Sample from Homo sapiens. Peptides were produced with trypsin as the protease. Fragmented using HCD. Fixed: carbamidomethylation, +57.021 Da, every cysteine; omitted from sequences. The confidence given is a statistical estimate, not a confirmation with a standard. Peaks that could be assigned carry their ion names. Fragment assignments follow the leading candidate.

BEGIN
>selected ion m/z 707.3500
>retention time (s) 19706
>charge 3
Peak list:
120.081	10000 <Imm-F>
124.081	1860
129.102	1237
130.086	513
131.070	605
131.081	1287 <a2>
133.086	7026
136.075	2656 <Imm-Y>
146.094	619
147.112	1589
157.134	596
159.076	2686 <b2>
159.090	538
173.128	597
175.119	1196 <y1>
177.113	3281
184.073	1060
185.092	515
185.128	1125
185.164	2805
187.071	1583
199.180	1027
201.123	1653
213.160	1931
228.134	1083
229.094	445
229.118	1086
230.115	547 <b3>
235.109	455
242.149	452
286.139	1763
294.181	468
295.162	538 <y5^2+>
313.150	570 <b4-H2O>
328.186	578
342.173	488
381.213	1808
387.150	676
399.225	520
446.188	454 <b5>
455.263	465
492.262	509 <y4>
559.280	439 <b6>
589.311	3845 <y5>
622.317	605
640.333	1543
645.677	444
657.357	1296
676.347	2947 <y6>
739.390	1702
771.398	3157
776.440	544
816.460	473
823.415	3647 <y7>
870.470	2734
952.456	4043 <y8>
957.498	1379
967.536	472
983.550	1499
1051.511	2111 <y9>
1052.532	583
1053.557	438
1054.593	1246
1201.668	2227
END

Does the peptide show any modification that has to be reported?
No, there is none to report.

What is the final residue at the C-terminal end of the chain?
Arginine, written R.

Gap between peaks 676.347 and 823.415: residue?
Spacing 147.068 -> phenylalanine (F), residue mass 147.068.

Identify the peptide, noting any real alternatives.
SAATDIFSYLVEFSPSMVR [high, 99%]